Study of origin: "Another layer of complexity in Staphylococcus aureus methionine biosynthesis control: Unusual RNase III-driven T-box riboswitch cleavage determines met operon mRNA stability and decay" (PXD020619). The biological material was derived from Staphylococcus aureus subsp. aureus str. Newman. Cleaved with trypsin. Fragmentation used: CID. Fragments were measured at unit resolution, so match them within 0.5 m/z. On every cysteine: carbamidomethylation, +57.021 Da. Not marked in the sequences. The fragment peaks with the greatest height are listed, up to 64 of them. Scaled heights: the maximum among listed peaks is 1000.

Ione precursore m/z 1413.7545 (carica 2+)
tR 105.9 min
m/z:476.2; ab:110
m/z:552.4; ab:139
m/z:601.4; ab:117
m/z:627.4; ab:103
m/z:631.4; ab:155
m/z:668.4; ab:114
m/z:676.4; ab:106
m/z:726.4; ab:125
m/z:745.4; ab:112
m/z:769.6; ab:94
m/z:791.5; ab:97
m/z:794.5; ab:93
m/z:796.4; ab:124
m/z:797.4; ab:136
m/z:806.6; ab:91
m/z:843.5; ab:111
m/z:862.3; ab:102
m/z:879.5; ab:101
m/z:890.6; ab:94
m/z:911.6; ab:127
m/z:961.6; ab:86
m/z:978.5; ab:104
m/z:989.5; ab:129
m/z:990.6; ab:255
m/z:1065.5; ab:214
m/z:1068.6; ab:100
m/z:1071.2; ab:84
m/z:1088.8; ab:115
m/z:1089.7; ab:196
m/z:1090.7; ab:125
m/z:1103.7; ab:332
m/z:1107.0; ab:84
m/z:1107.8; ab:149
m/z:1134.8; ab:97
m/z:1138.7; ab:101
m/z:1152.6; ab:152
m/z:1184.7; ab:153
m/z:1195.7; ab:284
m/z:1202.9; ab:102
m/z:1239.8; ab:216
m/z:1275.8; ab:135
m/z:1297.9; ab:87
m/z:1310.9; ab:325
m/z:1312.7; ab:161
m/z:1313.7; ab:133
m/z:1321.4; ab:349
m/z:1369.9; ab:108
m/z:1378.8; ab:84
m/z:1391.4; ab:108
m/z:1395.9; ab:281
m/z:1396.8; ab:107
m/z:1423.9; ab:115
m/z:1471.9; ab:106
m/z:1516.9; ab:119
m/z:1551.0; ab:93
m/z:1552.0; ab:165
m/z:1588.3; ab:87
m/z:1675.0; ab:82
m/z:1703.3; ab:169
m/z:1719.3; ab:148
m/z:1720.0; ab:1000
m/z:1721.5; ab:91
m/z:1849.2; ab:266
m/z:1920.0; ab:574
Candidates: {"GQPQVIANVAEPAQIASSPNTDVLLQR(+10)": "90%"}
Formula: C115[13C]6H202N32[15N]4O41 | Mass error: +1.2 ppm | Intensity explained: 46% | From protein: DNA-directed DNA polymerase (dnaX, A0A0H3K6D2) | Residues: 352-378 | Organism: Staphylococcus aureus | Order not fixed by the main ion series: G1-Q2, P3-V9, P12-A13, P19-R27
Annotation: 676.4: b7-H2O, 791.5: b8-NH3, 879.5: a9, 890.6: b9-NH3, 961.6: b10-NH3, 978.5: b10, 1065.5: y9, 1089.7: b11-H2O, 1107.8: b11, 1134.8: y10-H2O, 1152.6: y10, 1239.8: y11, 1275.8: b13, 1310.9: y12, 1321.4: y25²⁺, 1423.9: y13, 1516.9: b15, 1552.0: y14, 1675.0: b17, 1720.0: y16, 1849.2: y17, 1920.0: y18